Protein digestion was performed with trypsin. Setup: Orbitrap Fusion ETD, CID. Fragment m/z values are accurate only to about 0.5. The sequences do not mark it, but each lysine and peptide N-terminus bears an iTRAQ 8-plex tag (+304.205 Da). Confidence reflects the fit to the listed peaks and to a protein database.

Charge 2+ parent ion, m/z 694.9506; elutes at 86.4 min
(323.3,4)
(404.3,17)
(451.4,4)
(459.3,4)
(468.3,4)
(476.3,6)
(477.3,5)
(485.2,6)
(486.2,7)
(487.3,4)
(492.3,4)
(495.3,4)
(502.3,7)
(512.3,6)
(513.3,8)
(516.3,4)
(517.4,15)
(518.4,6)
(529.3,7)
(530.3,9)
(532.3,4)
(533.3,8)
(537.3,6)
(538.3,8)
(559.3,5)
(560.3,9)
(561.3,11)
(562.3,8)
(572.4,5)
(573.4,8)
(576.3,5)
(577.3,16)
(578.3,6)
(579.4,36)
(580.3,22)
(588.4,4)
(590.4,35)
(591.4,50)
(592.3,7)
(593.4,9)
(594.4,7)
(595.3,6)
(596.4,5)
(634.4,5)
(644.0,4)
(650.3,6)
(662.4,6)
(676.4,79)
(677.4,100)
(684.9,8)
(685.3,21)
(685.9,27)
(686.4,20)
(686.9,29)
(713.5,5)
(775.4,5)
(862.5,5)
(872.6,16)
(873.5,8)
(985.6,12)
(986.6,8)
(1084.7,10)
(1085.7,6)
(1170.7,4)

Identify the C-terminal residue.
Lysine (K).

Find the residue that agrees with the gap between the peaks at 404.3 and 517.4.
Delta = 113.1; match: leucine or isoleucine (L/I) (residue mass 113.1).

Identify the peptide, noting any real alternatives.
VLPVPQK [0.99]

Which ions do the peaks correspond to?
{"404.3": "b_1", "451.4": "y_1", "517.4": "b_2", "518.4": "b_2 13C", "561.3": "y_2-18", "579.4": "y_2", "676.4": "y_3", "685.9": "precursor-18^2", "686.9": "precursor-17^2", "713.5": "b_4", "775.4": "y_4", "872.6": "y_5", "873.5": "y_5 13C", "985.6": "y_6", "986.6": "y_6 13C"}

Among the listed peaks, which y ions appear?
y1, y2, y3, y4, y5 and y6.

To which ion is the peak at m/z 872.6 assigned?
The signal at m/z 872.6 is annotated y_5: the last 5 residues (PVPQK), charge 1+.